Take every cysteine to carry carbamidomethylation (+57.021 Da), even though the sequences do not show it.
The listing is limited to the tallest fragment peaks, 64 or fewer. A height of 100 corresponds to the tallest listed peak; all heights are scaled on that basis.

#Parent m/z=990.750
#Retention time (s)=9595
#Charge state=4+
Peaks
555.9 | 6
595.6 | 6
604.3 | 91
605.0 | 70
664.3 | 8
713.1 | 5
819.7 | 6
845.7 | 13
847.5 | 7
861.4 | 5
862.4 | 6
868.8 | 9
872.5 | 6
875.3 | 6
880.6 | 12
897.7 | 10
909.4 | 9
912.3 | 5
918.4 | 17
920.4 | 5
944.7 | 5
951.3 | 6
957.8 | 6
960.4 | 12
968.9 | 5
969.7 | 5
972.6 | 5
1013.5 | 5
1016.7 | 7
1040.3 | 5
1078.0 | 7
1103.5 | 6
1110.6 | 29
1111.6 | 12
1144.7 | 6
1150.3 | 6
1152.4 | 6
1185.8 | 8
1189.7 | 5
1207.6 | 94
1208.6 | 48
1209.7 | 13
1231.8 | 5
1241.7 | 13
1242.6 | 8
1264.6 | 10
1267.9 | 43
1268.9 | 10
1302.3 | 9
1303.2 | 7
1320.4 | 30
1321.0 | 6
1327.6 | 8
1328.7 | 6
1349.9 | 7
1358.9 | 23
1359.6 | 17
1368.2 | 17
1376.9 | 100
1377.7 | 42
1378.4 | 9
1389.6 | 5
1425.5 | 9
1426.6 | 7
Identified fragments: y9 (1013.5), y10 +P (1110.6), y10++ (555.9), y11 +P (1207.6), y16++ (897.7), y19++ +TAI (1040.3), y23++ (1267.9), y23+++ (845.7), b8 (861.4), b13 (1425.5), b24++ (1320.4), b25++ +I (1376.9), y8-NH3 (909.4), y11-H2O (1189.7), y11++ or y5-NH3 (604.3), y10 13C (1111.6), y11 13C (1208.6), b13 13C (1426.6)
Best candidate: GLTFQ(+0.98)QNASSMCVPDQDTAIRVFAIPPSFASIFLTK via the M+1 peak (prob. 0.25) / GLTFQQ(+0.98)NASSMCVPDQDTAIRVFAIPPSFASIFLTK via the M+1 peak (prob. 0.25) / GLTFQQ(+0.98)N(+0.98)ASSMCVPDQDTAIRVFAIPPSFASIFLTK (prob. 0.10) / GLTFQ(+0.98)QN(+0.98)ASSMCVPDQDTAIRVFAIPPSFASIFLTK (prob. 0.10)
Precursor neutral mass: 3958.971 Da (M+1 peak)

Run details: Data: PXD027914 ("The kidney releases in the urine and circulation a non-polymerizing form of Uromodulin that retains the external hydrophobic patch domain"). The sample material stems from Homo sapiens. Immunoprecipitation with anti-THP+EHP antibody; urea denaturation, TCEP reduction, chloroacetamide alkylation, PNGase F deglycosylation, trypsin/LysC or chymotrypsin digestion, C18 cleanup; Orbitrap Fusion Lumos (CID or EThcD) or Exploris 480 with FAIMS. Sample conditions: method: Orbitrap Fusion Lumos, trypsin digest, CID. Cleaved with trypsin. The data were collected using CID fragmentation. Fragment m/z values are accurate only to about 0.5.